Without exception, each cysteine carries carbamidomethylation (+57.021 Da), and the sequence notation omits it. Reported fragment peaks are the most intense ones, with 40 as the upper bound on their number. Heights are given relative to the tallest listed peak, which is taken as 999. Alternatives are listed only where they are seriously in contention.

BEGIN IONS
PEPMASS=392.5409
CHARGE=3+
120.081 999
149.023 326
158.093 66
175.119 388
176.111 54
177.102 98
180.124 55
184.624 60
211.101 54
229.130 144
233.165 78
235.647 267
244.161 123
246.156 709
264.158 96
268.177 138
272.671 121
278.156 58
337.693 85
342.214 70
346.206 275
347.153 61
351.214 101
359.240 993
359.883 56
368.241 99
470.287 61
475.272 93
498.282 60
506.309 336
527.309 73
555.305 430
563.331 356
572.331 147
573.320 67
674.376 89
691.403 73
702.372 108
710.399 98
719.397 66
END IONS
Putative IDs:
- KRT[Phospho]FGFLAR: near certain
Chemical formula: C51H83N16O14P
Monoisotopic mass: 1174.6012 Da
Explained intensity: 64%
Bonds covered: 6 of 8
Observed mass: 1174.601 Da
Stretches of unproven order: K1-T3
What each peak is: imm(F) = 120.08; y1-NH3 = 158.09; y1 = 175.12; y3(2+) = 180.12; b3-H3PO4(2+) = 184.62; y2-NH3 = 229.13; y2 = 246.16; b2-NH3 = 268.18; y3-NH3 = 342.21; y3 = 359.24; parent-H3PO4(3+) = 359.88; b3-H3PO4 = 368.24; y8-H3PO4(2+) = 475.27; y4 = 506.31; y5 = 563.33; b5-H3PO4 = 572.33; y6 = 710.40; b6-H3PO4 = 719.40

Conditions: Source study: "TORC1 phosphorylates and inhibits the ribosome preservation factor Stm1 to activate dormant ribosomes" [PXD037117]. Species in the dataset: Saccharomyces cerevisiae and Homo sapiens. The sample: extract: phosphopeptides (Fe(III)-IMAC enrichment). The peptides were measured on Orbitrap Fusion Lumos.